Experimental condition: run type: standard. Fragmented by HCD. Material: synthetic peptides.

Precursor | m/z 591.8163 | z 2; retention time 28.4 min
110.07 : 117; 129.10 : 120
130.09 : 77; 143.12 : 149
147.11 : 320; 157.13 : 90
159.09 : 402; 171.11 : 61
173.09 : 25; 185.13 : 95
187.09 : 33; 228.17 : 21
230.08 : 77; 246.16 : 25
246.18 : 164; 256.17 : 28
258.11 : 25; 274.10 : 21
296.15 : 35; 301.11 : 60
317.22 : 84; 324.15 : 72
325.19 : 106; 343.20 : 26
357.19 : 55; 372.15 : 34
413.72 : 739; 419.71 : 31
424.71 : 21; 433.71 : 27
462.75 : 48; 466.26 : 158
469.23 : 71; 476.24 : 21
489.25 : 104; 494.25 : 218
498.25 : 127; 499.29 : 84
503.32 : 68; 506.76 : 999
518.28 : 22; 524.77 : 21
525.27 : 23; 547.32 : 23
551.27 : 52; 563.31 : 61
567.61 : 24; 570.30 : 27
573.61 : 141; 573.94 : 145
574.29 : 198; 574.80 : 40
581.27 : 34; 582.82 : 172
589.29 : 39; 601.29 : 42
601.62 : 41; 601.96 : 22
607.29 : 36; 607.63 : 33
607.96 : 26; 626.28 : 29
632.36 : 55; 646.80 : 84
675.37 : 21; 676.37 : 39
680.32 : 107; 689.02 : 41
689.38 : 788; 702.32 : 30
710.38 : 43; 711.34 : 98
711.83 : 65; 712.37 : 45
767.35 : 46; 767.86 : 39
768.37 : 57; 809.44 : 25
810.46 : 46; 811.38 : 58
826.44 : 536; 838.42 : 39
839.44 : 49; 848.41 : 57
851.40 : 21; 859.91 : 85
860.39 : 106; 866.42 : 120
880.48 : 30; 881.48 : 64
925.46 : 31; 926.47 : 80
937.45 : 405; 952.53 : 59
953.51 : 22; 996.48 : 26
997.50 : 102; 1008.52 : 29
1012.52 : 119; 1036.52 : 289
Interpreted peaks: 147.11 -> y1+ +K | 246.18 -> y2+ +V | 317.22 -> y3+ +A | 503.32 -> y5+ +SV | 632.36 -> y6+ +E | 689.38 -> y7+ +G | 826.44 -> y8+ +H | 413.72 -> y8++ | 1012.52 -> y9+ +W | 506.76 -> y9++ | 563.31 -> y10++ +L | 171.11 -> b2+ +GL | 357.19 -> b3+ +W | 494.25 -> b4+ +H | 551.27 -> b5+ +G | 767.35 -> b7+ +ES | 866.42 -> b8+ +V | 433.71 -> b8++ | 937.45 -> b9+ +A | 469.23 -> b9++ | 1036.52 -> b10+ +V | 129.10 -> y1-H2O+ | 130.09 -> y1-NH3+ | 228.17 -> y2-H2O+ | 498.25 -> y9-NH3++ | 476.24 -> b4-H2O+ | 848.41 -> b8-H2O+ | 424.71 -> b8-H2O++ | 143.12 -> a2+ | 466.26 -> a4+ | 838.42 -> a8+ | 1008.52 -> a10+ | 582.82 -> precursor-H2O++ | 274.10 -> int GES | 296.15 -> int WH-CO | 324.15 -> int WH | 110.07 -> immonium H | 159.09 -> immonium W
Peptide call: GLWHGESVAVK
Assignment confidence: confident
Could also be: none
Mods: none; Monoisotopic mass: 1181.6193 Da; Error: -1.1 ppm; Intensity explained: 68%; Measured neutral mass: 1181.618 Da